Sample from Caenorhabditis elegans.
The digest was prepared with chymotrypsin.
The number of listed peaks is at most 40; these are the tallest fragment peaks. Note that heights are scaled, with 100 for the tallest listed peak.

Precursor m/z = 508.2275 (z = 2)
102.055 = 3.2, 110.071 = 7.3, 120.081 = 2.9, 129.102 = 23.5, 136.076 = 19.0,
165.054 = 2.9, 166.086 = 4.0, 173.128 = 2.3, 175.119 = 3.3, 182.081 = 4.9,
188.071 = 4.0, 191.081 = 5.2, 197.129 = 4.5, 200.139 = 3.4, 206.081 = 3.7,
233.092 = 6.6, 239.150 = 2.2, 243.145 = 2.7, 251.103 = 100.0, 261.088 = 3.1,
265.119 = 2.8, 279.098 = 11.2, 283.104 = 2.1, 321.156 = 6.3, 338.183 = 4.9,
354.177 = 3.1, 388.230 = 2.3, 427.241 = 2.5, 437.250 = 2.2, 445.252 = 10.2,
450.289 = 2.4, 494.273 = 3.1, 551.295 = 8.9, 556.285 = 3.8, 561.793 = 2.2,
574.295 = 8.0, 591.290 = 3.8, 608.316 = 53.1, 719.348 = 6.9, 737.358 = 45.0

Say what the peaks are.
182.081 = y1 +Y, 338.183 = y2 +R, 437.250 = y3 +V, 494.273 = y4 +G, 551.295 = y5 +G, 608.316 = y6 +G, 737.358 = y7 +E, 279.098 = b2 +DY, 321.156 = y2-NH3, 591.290 = y6-NH3, 719.348 = y7-H2O, 261.088 = b2-H2O, 251.103 = a2, 102.055 = E immonium, 136.076 = Y immonium

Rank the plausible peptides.
- DYEGGGVRY	0.99